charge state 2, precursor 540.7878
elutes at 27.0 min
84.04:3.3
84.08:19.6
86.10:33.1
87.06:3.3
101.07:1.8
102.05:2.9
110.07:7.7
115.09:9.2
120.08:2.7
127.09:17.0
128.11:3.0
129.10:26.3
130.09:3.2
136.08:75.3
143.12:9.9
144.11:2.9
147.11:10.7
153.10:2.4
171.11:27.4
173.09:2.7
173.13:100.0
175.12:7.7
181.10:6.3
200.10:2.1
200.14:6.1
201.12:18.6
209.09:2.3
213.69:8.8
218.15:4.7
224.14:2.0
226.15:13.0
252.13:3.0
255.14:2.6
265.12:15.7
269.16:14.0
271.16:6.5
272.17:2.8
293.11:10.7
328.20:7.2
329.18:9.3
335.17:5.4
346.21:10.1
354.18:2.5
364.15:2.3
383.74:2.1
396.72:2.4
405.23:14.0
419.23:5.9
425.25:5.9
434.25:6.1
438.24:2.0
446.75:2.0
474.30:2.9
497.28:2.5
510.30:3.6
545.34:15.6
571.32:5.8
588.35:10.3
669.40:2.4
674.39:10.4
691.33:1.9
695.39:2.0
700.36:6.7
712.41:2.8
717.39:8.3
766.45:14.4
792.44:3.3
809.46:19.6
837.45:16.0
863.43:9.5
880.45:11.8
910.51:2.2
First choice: unidentified
Measured neutral mass: 1079.561 Da

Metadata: Organism: Dreissena polymorpha. The peptides come from proteins digested with trypsin. Mass spectrometer: Q Exactive HF.